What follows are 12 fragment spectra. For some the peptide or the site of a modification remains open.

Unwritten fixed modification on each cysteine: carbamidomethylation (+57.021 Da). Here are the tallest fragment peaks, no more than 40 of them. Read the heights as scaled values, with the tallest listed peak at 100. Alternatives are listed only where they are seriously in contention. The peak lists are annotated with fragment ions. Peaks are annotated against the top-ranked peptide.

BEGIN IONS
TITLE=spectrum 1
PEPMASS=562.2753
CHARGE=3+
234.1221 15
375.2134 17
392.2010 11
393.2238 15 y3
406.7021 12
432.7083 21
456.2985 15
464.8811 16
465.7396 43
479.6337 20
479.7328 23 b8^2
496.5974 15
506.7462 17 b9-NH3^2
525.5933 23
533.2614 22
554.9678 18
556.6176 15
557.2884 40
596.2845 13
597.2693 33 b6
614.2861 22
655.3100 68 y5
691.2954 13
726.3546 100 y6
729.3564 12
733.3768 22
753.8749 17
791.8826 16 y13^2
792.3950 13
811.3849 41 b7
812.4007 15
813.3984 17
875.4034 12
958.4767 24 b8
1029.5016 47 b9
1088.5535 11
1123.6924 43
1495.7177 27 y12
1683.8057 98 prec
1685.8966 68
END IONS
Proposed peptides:
  TSGHVDK[+86.0368]FADFM[+15.9949]VK at M+1 | 90%
Calculated monoisotopic mass: 1682.7974 Da | Matched intensity: 47% | Bonds covered: 7 of 13 | Species: Mus musculus

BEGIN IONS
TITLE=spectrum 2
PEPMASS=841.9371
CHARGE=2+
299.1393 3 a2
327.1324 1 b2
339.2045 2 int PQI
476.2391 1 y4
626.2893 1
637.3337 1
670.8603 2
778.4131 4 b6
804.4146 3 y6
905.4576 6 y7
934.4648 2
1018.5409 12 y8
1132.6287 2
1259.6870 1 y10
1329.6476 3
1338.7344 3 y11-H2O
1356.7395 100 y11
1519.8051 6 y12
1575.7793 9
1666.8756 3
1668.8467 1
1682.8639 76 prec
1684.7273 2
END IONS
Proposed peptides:
  YYPQILTNK[+86.0368]EAEK | 85%
  something else | 15%
Calculated monoisotopic mass: 1681.8563 Da | Matched intensity: 90% | Bonds covered: 7 of 12 | Species: Mus musculus

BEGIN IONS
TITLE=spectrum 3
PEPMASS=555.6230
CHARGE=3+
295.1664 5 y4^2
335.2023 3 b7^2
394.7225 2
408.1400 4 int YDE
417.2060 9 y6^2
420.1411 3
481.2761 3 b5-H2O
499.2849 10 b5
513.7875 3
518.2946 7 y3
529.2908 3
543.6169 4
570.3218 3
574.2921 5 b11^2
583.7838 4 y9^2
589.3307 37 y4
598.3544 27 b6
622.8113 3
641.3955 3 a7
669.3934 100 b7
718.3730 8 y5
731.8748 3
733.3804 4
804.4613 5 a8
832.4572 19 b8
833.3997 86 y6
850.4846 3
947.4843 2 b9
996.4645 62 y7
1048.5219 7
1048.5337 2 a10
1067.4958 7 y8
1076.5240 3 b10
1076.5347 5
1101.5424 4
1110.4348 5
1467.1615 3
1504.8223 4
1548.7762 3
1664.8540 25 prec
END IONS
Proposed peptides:
  KVVGDVAYDEAK[+86.0368]ER | 90%
Calculated monoisotopic mass: 1663.8417 Da | Matched intensity: 88% | Bonds covered: 7 of 13 | Species: Mus musculus

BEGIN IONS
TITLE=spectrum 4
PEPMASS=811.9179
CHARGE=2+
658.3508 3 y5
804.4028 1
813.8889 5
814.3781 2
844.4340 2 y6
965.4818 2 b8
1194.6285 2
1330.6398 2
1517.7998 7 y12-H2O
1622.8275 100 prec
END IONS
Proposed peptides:
  SQVDHVIWPDGK[+86.0368]R | 35%
  something else | 65%

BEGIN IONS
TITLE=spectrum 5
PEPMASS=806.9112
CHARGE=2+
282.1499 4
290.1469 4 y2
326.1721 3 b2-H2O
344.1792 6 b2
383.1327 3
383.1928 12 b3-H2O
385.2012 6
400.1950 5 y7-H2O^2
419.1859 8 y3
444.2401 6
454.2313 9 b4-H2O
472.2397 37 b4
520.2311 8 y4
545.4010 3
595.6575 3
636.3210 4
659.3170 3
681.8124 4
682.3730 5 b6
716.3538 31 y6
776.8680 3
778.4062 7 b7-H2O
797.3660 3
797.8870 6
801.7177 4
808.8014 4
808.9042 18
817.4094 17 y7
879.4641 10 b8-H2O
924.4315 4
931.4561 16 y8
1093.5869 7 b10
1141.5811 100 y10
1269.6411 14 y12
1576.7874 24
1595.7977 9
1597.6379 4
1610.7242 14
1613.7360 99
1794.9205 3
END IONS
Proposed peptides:
  EK[+86.0368]GAPLNTPVTEDR | 85%
  something else | 15%
Calculated monoisotopic mass: 1611.8104 Da | Matched intensity: 57% | Bonds covered: 8 of 13 | Species: Mus musculus

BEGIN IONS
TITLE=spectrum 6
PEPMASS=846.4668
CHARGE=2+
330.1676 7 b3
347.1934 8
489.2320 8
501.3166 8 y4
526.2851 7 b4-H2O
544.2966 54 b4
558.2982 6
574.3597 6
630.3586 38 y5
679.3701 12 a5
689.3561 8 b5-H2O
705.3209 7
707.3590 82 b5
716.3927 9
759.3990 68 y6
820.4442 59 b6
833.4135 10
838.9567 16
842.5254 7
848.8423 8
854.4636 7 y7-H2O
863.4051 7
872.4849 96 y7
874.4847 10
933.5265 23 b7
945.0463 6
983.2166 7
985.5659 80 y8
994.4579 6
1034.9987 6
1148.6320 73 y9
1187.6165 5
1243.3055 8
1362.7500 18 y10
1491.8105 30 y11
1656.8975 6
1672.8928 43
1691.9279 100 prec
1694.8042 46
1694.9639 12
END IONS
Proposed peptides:
  SLEK[+86.0368]YIIEELNVR | 90%
Calculated monoisotopic mass: 1690.9142 Da | Matched intensity: 76% | Bonds covered: 8 of 12 | Species: Mus musculus

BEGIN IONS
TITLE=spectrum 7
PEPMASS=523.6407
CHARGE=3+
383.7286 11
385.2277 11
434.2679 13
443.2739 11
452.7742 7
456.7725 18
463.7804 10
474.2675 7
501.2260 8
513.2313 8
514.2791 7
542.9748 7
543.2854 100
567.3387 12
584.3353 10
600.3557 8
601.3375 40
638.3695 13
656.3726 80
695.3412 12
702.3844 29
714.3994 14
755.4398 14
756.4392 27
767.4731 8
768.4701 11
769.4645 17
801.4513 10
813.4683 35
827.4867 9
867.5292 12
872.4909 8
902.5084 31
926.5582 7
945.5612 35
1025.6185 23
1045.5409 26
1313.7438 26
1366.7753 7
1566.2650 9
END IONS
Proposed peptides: no confident match

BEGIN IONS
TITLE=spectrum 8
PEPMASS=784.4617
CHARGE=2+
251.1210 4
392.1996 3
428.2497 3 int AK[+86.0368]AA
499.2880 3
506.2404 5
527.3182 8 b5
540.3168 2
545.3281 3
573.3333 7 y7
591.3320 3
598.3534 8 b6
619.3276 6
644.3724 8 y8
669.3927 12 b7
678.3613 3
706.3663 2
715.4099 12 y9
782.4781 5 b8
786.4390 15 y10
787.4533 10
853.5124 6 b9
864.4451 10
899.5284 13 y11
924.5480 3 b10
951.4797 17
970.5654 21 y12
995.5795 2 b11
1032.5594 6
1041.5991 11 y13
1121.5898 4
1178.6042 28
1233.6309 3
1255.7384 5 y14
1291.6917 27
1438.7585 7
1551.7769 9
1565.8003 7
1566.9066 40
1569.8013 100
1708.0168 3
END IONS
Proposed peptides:
  AAVAK[+86.0368]AAIAAAAAAAAAK | 40%
  something else | 60%

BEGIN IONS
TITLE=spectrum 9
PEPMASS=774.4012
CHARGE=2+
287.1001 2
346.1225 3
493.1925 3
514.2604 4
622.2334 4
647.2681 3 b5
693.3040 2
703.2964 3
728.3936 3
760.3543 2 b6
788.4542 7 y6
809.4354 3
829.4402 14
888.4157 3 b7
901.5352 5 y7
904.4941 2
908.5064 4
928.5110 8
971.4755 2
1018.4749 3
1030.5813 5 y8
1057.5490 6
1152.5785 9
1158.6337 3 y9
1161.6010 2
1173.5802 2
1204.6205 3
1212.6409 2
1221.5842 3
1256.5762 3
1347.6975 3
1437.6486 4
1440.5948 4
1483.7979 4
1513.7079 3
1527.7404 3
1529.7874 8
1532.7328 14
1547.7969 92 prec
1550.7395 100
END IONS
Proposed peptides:
  M[+15.9949]ELQEIQLKEAK[+72.0211] | 25%
  M[+15.9949]EIQEIQLK[+72.0211]EAK | 5%
  M[+15.9949]ELQEIQLK[+72.0211]EAK | 5%
  something else | 65%

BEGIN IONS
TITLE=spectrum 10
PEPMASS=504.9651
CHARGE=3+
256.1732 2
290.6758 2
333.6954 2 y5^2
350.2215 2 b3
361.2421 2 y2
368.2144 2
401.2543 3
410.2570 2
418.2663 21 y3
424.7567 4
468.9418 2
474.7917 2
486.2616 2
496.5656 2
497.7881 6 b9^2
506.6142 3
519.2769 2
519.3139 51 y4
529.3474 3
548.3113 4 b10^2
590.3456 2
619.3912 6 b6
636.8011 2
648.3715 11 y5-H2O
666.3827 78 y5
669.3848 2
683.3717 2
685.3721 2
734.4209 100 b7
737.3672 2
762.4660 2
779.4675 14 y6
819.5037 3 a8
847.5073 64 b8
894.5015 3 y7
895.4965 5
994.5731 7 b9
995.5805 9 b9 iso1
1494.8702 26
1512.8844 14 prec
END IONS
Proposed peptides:
  VHLVGIDIFTGK[+86.0368]K | 80%
  VHLVGIDIFTGKK[+86.0368] | 10%
These differ only in where the modification sits.

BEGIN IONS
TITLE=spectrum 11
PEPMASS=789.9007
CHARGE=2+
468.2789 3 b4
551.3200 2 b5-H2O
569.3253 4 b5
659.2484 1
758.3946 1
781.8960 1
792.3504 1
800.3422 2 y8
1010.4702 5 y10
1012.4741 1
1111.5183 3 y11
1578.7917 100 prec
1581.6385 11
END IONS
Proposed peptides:
  GPLK[+72.0211]TPIAAGHPSM[+15.9949]N | 40%
  something else | 60%

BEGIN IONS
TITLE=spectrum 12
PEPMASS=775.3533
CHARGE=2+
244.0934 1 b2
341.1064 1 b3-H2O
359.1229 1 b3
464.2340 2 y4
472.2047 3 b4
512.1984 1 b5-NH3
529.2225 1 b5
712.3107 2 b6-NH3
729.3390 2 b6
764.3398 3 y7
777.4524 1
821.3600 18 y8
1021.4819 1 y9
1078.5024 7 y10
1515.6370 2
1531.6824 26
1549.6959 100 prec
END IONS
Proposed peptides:
  QDDLGK[+72.0211]GGNEESTK | 75%
  something else | 25%

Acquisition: Organism(s): Mus musculus. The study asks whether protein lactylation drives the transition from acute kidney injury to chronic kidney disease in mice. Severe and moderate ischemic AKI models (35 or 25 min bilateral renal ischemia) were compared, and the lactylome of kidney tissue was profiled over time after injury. Proteolysis was carried out with trypsin. Note that the instrument was timsTOF Pro. Fragment m/z values are singly charged equivalents where a charge could be assigned, and as recorded otherwise.